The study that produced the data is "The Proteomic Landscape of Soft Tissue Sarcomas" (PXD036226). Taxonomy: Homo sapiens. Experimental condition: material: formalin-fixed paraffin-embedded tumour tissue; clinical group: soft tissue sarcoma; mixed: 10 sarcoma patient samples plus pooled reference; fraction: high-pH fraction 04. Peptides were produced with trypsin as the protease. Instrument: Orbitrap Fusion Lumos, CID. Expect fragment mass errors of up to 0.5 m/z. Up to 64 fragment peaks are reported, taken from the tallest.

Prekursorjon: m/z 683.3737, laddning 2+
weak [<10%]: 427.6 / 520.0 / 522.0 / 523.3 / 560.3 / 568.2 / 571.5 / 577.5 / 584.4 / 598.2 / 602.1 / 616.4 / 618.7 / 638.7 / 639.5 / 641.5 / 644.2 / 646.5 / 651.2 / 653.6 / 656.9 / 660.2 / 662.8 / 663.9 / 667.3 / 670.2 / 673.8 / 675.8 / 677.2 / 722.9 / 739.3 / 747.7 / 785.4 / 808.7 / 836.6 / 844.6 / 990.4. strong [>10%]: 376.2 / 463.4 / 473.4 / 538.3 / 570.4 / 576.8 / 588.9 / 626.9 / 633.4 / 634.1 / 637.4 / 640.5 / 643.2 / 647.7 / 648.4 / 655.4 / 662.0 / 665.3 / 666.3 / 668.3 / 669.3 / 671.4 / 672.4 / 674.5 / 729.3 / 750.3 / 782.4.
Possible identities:
1. [+42.0106]-M[+15.9949]TPDLLNFK[+229.1629] (prob. 0.99)
PTMs: acetylation on the N-terminus, oxidation on M1 and a TMT 6/10/11-plex tag on K9; Formula: C59[13C]4H101N12[15N]O18S; Theoretical neutral mass: 1364.7213 Da; Precursor error: +8.5 ppm; Matched intensity: 31%; Backbone bonds with an ion: 6 of 8
Interpreted peaks: 376.2 y1 +K[+229.1629]; 523.3 y2 +F; 637.4 y3 +N; 750.3 y4 +L; 538.3 y7++ +PDL; 588.9 y8++ +T; 616.4 b5; 729.3 b6 +L; 990.4 b8 +NF; 598.2 b5-H2O; 674.5 parent-H2O++